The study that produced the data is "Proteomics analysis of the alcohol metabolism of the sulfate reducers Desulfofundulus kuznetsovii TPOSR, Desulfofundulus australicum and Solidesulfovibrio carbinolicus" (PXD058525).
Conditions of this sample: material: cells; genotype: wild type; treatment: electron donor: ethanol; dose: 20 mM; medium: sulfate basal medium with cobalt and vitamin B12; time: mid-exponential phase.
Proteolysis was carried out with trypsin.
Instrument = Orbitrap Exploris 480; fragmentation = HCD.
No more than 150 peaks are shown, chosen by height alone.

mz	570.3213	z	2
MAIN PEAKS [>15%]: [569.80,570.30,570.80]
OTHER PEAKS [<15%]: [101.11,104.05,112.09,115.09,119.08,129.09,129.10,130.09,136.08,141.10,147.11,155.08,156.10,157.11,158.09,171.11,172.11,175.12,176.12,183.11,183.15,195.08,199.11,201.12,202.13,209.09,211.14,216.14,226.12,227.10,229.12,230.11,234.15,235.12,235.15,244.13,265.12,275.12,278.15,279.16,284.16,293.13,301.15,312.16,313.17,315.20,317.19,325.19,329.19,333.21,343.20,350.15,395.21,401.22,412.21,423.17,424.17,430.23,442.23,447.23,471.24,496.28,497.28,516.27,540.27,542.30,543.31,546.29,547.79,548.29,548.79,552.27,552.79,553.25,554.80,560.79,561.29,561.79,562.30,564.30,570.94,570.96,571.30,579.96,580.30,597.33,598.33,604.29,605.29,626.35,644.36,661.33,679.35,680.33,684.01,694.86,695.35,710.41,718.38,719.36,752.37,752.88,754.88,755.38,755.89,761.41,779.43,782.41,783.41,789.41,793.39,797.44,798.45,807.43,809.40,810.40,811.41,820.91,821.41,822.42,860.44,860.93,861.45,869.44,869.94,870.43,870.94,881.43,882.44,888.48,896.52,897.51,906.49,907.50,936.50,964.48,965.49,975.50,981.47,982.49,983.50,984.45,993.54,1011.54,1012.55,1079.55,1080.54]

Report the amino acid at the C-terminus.
That is lysine (K).

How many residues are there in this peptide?
Number of residues: 10.

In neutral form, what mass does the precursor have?
1138.628 Da, calculated as (m/z − 1.00728) × 2.

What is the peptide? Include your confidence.
1. KDVSLTYVSK, almost certain, 99%

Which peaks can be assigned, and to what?
a1+ 101.11
y1-H2O+ 129.10
y1-NH3+ 130.09
imm. Y 136.08
y1+ 147.11
a2+ 216.14
b2-H2O+ 226.12
b2-NH3+ 227.10
y2+ 234.15
y2+ isotope 235.15
b2+ 244.13
a3+ 315.20
b3-H2O+ 325.19
y3+ 333.21
b3+ 343.20
b7-H2O++ 395.21
b4+ 430.23
y4+ 496.28
y5-NH3+ 580.30
y5+ 597.33
y5+ isotope 598.33
b6-H2O+ 626.35
b6+ 644.36
y6+ 710.41
y7-H2O+ 779.43
b7-H2O+ 789.41
y7+ 797.44
y7+ isotope 798.45
b7+ 807.43
b8-H2O+ 888.48
y8+ 896.52
y8+ isotope 897.51
b8+ 906.49
b8+ isotope 907.50
b9+ 993.54
y9+ 1011.54
y9+ isotope 1012.55